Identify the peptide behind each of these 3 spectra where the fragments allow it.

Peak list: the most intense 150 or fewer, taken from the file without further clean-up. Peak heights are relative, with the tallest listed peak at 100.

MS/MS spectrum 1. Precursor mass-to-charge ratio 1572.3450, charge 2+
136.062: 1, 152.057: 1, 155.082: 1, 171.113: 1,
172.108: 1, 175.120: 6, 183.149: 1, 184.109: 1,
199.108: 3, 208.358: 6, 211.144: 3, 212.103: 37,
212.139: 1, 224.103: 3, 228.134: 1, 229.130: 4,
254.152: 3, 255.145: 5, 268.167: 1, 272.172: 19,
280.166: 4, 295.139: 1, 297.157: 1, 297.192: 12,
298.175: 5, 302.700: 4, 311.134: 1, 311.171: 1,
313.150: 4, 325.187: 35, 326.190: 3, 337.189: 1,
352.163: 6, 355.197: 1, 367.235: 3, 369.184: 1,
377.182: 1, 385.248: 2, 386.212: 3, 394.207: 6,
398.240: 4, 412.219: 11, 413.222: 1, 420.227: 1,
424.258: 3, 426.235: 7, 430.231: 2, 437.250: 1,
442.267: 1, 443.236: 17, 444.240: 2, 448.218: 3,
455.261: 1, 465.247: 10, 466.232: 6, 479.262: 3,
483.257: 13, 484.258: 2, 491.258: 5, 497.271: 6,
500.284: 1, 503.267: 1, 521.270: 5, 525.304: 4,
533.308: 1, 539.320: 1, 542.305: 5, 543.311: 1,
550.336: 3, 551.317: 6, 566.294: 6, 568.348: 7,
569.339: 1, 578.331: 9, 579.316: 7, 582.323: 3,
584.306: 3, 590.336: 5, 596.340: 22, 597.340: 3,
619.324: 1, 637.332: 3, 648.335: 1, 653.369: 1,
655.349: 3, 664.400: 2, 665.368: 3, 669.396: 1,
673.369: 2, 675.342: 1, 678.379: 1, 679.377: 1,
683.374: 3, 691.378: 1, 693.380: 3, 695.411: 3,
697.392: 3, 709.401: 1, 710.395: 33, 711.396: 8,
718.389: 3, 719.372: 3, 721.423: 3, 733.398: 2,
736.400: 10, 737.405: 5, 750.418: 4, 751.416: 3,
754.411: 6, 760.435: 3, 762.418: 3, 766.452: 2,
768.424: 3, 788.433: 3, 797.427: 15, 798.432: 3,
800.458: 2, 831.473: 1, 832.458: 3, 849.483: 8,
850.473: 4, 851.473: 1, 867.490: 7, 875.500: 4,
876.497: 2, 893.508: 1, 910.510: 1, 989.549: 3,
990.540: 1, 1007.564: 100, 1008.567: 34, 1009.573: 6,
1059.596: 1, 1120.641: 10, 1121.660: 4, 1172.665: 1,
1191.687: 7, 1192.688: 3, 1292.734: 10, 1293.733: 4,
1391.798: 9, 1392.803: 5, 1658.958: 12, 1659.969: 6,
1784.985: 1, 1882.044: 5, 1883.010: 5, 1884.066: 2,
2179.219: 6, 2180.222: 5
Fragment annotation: 175.120 = y1 +R | 272.172 = y2 +P | 386.212 = y3 +N | 443.236 = y4 +G | 542.305 = y5 +V | 710.395 = y7 +PA | 797.427 = y8 +S | 910.510 = y9 +L | 1007.564 = y10 +P | 1120.641 = y11 +I | 1191.687 = y12 +A | 1292.734 = y13 +T | 1391.798 = y14 +V | 1658.958 = y17 +PGI | 171.113 = b2 +VA | 483.257 = b5 +TPN | 596.340 = b6 +I | 683.374 = b7 +S | 754.411 = b8 +A | 867.490 = b9 +L | 255.145 = y2-NH3 | 369.184 = y3-NH3 | 989.549 = y10-H2O | 990.540 = y10-NH3 | 1882.044 = y20-H3PO4 | 2179.219 = y23-H3PO4 | 254.152 = b3-H2O | 465.247 = b5-H2O | 466.232 = b5-NH3 | 578.331 = b6-H2O | 579.316 = b6-NH3 | 665.368 = b7-H2O | 736.400 = b8-H2O | 849.483 = b9-H2O | 850.473 = b9-NH3 | 455.261 = a5 | 568.348 = a6 | 155.082 = internal-PG | 183.149 = internal-LP-CO | 184.109 = internal-PN-CO | 199.108 = internal-TP | 211.144 = internal-LP | 212.103 = internal-PN | 228.134 = internal-NI | 268.167 = internal-PGI | 280.166 = internal-PLS-H2O | 295.139 = internal-TPN-H2O | 298.175 = internal-PLS | 313.150 = internal-TPN | 325.187 = internal-PNI | 355.197 = internal-LSPG | 367.235 = internal-PGIV | 385.248 = internal-ISAL | 412.219 = internal-PNIS | 426.235 = internal-TPNI | 539.320 = internal-PGIVTA | 326.190 = internal-PNI isotope | 413.222 = internal-PNIS isotope | 444.240 = y4 isotope | 484.258 = b5 isotope | 543.311 = y5 isotope | 597.340 = b6 isotope | 711.396 = y7 isotope | 737.405 = b8-H2O isotope | 798.432 = y8 isotope | 851.473 = b9-NH3 isotope | 1008.567 = y10 isotope | 1009.573 = y10 2nd isotope | 1192.688 = y12 isotope | 1293.733 = y13 isotope | 1392.803 = y14 isotope | 1659.969 = y17 isotope | 2180.222 = y23-H3PO4 isotope
Top hit: VATPNISALPLSPGS[+79.9663]PGIVTAIPLSPAVGNPR, 0.75; VATPNISALPLS[+79.9663]PGSPGIVTAIPLSPAVGNPR, 0.25
The peaks do not settle the modification site.
Measured neutral mass: 3142.675 Da

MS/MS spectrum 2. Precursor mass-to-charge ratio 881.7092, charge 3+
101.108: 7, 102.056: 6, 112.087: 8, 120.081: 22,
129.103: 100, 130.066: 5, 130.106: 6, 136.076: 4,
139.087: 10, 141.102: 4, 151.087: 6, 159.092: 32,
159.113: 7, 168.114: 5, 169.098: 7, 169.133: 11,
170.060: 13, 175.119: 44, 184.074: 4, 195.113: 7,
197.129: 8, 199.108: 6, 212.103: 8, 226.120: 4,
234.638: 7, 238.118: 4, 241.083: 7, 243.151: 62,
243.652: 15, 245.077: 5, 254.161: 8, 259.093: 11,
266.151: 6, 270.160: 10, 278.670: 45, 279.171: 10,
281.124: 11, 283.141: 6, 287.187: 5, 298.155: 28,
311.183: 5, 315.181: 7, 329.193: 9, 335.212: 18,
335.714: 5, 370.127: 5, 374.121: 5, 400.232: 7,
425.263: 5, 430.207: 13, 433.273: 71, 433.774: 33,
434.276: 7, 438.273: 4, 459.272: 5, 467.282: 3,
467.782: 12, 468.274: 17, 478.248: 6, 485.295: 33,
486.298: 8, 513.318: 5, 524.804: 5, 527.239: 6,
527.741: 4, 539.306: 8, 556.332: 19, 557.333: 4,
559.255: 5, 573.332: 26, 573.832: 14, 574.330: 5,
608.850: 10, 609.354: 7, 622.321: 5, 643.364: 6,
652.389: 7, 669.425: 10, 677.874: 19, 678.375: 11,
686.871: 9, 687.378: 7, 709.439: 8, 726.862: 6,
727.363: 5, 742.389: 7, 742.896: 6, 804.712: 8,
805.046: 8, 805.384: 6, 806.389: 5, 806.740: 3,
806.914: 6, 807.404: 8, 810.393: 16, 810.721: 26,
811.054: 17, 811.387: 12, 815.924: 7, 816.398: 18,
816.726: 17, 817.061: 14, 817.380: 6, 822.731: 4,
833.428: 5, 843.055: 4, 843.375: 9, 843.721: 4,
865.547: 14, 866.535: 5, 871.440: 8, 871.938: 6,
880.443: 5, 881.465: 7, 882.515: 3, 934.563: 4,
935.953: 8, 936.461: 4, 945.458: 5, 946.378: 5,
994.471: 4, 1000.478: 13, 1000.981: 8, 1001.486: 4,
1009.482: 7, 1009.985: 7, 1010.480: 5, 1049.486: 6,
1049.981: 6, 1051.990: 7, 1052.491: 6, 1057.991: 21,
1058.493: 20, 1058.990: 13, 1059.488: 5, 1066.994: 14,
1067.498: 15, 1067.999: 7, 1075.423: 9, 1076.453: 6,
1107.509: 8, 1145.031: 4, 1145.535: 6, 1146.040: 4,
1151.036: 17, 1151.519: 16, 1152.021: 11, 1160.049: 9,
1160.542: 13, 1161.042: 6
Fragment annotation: 175.119 = y1 +R | 485.295 = y4 +PGR | 243.151 = y4++ | 556.332 = y5 +A | 278.670 = y5++ | 335.212 = y6++ +L | 433.273 = y8++ +PV | 622.321 = y11++ +PNS[+79.9663] | 315.181 = b2 +KW | 430.207 = b3 +D | 559.255 = b4 +E | 946.378 = b7 +EEE | 1075.423 = b8 +E | 467.282 = y4-H2O | 234.638 = y4-NH3++ | 539.306 = y5-NH3 | 270.160 = y5-NH3++ | 652.389 = y6-NH3 | 934.563 = y9-H3PO4 | 467.782 = y9-H3PO4++ | 524.804 = y10-H3PO4++ | 573.332 = y11-H3PO4++ | 608.850 = y12-H3PO4++ | 298.155 = b2-NH3 | 101.108 = a1 | 287.187 = a2 | 141.102 = internal-AP-CO | 169.098 = internal-AP | 169.133 = internal-PV-CO | 197.129 = internal-PV | 212.103 = internal-PN | 226.120 = internal-APG | 241.083 = internal-EE-H2O | 245.077 = internal-DE | 259.093 = internal-EE | 283.141 = internal-APN | 311.183 = internal-PGR | 374.121 = internal-DEE | 102.056 = immonium E | 112.087 = immonium R-NH3 | 159.092 = immonium W | 243.652 = y4++ isotope | 279.171 = y5++ isotope | 335.714 = y6++ isotope | 433.774 = y8++ isotope | 434.276 = y8++ 2nd isotope | 486.298 = y4 isotope | 557.333 = y5 isotope | 573.832 = y11-H3PO4++ isotope | 574.330 = y11-H3PO4++ 2nd isotope | 609.354 = y12-H3PO4++ isotope
Top hit: KWDEEEEESS[+79.9663]APNS[+79.9663]PVLAPGRR, 0.60; KWDEEEEES[+79.9663]SAPNS[+79.9663]PVLAPGRR, 0.40
The peaks do not settle the modification site.
Measured neutral mass: 2642.106 Da

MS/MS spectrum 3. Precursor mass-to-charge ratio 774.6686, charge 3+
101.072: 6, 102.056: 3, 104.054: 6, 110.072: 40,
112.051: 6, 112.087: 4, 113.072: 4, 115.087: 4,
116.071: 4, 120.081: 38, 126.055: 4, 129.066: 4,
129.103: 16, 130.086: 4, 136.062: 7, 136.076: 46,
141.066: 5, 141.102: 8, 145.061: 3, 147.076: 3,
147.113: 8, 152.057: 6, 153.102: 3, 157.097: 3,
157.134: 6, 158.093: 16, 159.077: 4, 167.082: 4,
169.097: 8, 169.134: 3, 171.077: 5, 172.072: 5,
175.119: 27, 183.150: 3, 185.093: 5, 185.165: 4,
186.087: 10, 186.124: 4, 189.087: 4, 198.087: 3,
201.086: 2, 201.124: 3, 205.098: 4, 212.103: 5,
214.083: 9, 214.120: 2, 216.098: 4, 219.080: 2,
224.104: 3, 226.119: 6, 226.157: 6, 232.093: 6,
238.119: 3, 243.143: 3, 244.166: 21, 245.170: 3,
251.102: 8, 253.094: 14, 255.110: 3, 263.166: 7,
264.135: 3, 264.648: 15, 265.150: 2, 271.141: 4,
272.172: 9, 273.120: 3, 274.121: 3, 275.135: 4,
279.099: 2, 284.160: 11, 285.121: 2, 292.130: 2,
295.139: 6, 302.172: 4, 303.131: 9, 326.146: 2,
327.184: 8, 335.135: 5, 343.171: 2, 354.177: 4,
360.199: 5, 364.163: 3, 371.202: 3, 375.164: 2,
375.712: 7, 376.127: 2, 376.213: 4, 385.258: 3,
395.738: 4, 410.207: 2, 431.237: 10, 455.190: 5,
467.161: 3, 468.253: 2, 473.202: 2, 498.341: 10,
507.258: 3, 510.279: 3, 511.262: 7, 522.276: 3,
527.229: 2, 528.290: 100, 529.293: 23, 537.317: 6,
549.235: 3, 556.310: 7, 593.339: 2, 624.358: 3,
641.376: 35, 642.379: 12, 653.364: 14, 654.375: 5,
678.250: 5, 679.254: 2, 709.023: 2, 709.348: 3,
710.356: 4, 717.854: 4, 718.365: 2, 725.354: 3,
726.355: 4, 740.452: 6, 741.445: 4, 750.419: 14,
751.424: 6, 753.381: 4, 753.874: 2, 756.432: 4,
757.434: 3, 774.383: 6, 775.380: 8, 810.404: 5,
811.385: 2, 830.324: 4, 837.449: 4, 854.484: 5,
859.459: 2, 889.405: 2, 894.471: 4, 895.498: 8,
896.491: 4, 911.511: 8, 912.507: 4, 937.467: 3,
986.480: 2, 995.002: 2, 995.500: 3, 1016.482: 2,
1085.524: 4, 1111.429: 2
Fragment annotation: 175.119 = y1 +R | 360.199 = y3 +GQ | 431.237 = y4 +A | 528.290 = y5 +P | 264.648 = y5++ | 641.376 = y6 +L | 740.452 = y7 +V | 854.484 = y8 +N | 911.511 = y9 +G | 232.093 = b3 +SSG | 303.131 = b4 +A | 158.093 = y1-NH3 | 343.171 = y3-NH3 | 511.262 = y5-NH3 | 837.449 = y8-NH3 | 894.471 = y9-NH3 | 214.083 = b3-H2O | 285.121 = b4-H2O | 473.202 = b6-H3PO4 | 147.076 = a2 | 275.135 = a4 | 198.087 = internal-SGA-H2O | 216.098 = internal-SGA | 226.119 = internal-PAG | 271.141 = internal-GNV | 335.135 = internal-NYG | 354.177 = internal-PAGQ | 375.164 = internal-PNY | 467.161 = internal-YGMD | 101.072 = immonium Q | 104.054 = immonium M | 112.087 = immonium R-NH3 | 136.076 = immonium Y | 265.150 = y5++ isotope | 529.293 = y5 isotope | 642.379 = y6 isotope | 912.507 = y9 isotope
Top hit: SSGAST[+79.9663]PNYGMDYGNVLPAGQR, 0.40; SSGASTPNYGMDY[+79.9663]GNVLPAGQR, 0.20; SSGASTPNY[+79.9663]GMDYGNVLPAGQR, 0.15; SSGAS[+79.9663]TPNYGMDYGNVLPAGQR, 0.15
The peaks do not settle the modification site.
Measured neutral mass: 2320.984 Da

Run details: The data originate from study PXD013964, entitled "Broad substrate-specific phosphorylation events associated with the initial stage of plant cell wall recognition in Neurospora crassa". Biological source: Neurospora crassa. Proteins were cut into peptides with trypsin. Instrument used: Q Exactive.